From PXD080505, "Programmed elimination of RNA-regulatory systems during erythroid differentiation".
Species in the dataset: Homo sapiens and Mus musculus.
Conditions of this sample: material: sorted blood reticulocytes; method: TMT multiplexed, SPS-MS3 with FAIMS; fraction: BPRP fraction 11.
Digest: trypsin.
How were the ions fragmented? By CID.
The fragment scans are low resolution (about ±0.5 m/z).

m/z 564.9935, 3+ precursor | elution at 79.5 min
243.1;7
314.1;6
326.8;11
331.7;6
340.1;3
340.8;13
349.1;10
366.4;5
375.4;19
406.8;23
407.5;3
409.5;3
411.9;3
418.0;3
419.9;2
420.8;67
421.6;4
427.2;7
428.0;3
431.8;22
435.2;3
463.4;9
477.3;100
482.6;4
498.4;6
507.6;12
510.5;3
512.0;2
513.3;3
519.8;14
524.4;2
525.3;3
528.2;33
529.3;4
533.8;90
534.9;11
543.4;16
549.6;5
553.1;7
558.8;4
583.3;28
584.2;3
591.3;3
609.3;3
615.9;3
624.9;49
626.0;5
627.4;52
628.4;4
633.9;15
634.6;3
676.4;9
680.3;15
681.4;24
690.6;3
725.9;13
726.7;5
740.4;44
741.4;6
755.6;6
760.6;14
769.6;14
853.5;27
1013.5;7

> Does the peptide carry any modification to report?
Yes. The peptide carries the following: a TMT 6/10/11-plex tag on the N-terminus and carbamidomethylation on C5.

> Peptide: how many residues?
Its length is 13 residues.

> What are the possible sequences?
  (+229.16)-LLSHC(+57.02)LLVTLASH | 0.99

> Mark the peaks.
477.3 b(6)^2
533.8 b(7)^2
420.8 b(5)^2
627.4 y(6)
624.9 b(9)-H2O^2
740.4 y(7)
528.2 y(5)
583.3 b(8)^2
853.5 y(8)
681.4 b(10)-H2O^2
543.4 b(3)
680.3 b(4)
633.9 b(9)^2
769.6 b(12)^2
760.6 b(12)-H2O^2
725.9 b(11)^2
340.8 b(4)^2
507.6 y(9)^2
1013.5 y(9)
243.1 y(2)
741.4 y(7) 13C
529.3 y(5) 13C
628.4 y(6) 13C
609.3 y(6)-H2O

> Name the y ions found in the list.
y2, y5, y6, y7, y8 and y9.